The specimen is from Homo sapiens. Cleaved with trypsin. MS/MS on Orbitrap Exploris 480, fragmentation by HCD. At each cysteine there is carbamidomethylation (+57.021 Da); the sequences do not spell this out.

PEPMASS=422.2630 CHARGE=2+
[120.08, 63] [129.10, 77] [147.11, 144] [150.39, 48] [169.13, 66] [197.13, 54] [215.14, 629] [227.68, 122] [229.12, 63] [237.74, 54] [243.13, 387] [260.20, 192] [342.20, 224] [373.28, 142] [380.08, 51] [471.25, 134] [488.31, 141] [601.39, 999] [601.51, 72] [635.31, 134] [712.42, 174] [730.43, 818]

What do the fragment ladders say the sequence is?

Taking the precursor at m/z 422.2630 with its charge of 2+, we get a neutral mass of 842.511 Da.

Here is the y series, read from the C-terminus and starting from water plus a proton (19.018):
y1 147.11: +128.09 = K
y2 260.20: +113.09 = L/I
y3 373.28: +113.08 = L/I
y4 488.31: +115.03 = D
y5 601.39: +113.08 = L/I
y6 730.43: +129.04 = E
What remains between the final y ion and the whole peptide (MH+)? 113.09 = L/I

b ladder (N-terminus first), start = proton (1.007):
b2 243.13: +242.12 = a gap that may be E + L/I, or K + N (this step gives no order)
b4 471.25: +228.12 = a gap that may be D + L/I, or E + V (this step gives no order)
Delta (MH+ - H2O - last b): 354.26 = a stretch that the mass alone does not identify

LEIDLLK, calculated mass 842.511 Da, is the peptide that was matched. Note that the steps do not separate L from I.

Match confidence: 99%
Annotation: 129.10 = y1-H2O; 147.11 = y1; 215.14 = a2; 229.12 = int(ID); 243.13 = b2; 260.20 = y2; 342.20 = int(IDL); 373.28 = y3; 471.25 = b4; 488.31 = y4; 601.39 = y5; 712.42 = y6-H2O; 730.43 = y6